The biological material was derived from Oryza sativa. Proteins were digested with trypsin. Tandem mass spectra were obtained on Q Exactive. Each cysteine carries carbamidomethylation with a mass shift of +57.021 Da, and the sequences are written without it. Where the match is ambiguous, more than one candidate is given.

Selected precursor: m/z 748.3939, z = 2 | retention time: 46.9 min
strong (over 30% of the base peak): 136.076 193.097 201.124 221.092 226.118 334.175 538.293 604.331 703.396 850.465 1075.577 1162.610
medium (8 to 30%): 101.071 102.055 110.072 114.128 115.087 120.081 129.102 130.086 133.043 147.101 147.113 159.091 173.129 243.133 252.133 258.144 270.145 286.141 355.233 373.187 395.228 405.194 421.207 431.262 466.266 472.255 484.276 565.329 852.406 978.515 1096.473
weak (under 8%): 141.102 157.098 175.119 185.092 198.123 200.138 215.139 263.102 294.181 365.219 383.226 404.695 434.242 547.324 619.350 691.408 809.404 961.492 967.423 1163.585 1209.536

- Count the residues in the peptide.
  It contains 13 residues.

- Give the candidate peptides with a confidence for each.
  GYISPQFVTNLEK
How sure: 0.99
Competing matches: none

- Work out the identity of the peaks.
  147.113 (y1), 604.331 (y5), 703.396 (y6), 850.465 (y7), 978.515 (y8), 1075.577 (y9), 538.293 (y9(2+)), 1162.610 (y10), 221.092 (b2), 334.175 (b3), 421.207 (b4), 129.102 (y1-18), 130.086 (y1-17), 258.144 (y2-18), 961.492 (y8-17), 193.097 (a2), 157.098 (internal SP-28), 173.129 (internal IS-28), 185.092 (internal SP), 198.123 (internal PQ-28), 201.124 (internal IS), 215.139 (internal LE-28), 226.118 (internal PQ), 243.133 (internal LE), 373.187 (internal PQF), 472.255 (internal PQFV), 101.071 (imm Q), 102.055 (imm E), 120.081 (imm F), 136.076 (imm Y)

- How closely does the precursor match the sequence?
  Against the calculated m/z of 748.3932, the error is +0.9 ppm.

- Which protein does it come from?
  60 kDa chaperonin alpha subunit (LOC_Os12g17910, Q2QU06), residues 233 to 245.

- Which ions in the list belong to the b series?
  b2, b3 and b4.

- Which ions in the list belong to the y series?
  y1, y5, y6, y7, y8, y9 and y10.